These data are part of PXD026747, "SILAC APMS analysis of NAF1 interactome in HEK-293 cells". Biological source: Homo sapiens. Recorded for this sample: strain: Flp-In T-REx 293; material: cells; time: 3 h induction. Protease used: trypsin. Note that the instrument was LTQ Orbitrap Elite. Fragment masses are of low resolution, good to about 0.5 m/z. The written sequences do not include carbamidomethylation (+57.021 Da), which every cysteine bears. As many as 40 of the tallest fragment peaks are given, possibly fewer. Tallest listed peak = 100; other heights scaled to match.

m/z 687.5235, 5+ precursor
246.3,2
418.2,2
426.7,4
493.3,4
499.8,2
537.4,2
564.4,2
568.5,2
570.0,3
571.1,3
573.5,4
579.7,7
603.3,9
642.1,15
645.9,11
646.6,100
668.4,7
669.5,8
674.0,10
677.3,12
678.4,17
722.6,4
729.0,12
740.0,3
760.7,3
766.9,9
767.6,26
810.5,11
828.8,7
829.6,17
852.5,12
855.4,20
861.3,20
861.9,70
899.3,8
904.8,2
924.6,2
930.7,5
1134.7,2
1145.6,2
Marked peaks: 646.6 -> y(6) | 570.0 -> y(15) 3+ | 603.3 -> y(16) 3+ +V | 729.0 -> y(19) 3+ +FTE | 246.3 -> b(2) +LK[Label:2H(4)] | 852.5 -> b(7) | 426.7 -> b(7) 2+ | 568.5 -> b(10) 2+ +PGE
Possible peptides:
* LK[Label:2H(4)]SEFNEPGEDFTEVHQNWNAHSSASEHAK[Label:2H(4)] [0.70]